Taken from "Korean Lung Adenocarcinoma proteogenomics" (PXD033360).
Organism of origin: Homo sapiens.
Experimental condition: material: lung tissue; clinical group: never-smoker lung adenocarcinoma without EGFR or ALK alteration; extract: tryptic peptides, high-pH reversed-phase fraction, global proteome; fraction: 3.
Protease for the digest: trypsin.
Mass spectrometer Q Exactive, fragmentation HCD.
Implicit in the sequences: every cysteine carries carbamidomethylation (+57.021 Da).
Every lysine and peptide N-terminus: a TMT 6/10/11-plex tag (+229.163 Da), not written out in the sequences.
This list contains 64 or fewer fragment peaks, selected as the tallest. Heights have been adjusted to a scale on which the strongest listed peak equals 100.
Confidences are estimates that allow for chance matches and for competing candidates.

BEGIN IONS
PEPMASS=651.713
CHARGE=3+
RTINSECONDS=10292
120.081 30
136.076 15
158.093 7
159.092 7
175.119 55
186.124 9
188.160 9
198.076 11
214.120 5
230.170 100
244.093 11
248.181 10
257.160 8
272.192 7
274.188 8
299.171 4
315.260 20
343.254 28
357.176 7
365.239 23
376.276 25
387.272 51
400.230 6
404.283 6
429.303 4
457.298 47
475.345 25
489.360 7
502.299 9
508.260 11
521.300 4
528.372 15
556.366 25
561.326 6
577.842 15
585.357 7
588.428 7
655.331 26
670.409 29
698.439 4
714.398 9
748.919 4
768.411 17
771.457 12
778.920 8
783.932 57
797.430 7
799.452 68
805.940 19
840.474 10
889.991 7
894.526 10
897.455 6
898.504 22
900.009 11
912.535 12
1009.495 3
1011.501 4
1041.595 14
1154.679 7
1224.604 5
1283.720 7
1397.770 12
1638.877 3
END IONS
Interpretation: none found